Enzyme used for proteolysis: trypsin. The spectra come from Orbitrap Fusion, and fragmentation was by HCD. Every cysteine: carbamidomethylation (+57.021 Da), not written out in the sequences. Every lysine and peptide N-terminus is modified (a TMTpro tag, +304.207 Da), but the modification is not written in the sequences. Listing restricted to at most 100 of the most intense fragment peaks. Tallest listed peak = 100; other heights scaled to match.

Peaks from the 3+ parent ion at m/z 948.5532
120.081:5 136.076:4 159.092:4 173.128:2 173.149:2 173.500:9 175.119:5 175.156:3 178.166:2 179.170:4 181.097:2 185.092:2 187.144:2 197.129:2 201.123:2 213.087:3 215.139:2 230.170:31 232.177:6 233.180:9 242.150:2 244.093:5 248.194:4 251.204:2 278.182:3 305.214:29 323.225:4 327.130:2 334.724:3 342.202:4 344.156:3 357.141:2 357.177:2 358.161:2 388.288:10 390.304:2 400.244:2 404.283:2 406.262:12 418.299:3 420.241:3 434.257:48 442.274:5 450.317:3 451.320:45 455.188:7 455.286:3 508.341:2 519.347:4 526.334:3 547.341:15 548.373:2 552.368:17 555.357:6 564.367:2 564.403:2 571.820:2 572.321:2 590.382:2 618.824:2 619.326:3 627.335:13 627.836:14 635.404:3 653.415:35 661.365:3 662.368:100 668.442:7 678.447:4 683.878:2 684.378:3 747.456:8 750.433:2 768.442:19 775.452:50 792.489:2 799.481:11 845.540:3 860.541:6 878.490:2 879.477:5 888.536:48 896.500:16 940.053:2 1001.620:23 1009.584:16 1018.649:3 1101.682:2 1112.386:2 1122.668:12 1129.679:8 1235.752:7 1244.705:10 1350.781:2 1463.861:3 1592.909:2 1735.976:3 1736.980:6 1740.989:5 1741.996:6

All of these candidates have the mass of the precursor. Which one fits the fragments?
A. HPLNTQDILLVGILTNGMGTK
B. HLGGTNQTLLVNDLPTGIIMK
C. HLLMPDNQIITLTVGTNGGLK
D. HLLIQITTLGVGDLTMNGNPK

C (HLLMPDNQIITLTVGTNGGLK).

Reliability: 90%
Marked peaks: {"451.320": "y1 +K", "564.403": "y2 +L", "678.447": "y4 +GG", "792.489": "y5 +N", "442.274": "b1 +H", "555.357": "b2 +L", "278.182": "b2++", "668.442": "b3 +L", "334.724": "b3++", "799.481": "b4 +M", "400.244": "b4++", "627.335": "b8++", "683.878": "b9++ +I", "618.824": "b8-NH3++", "305.214": "tag ion", "627.836": "b8++ iso1", "684.378": "b9++ iso1"}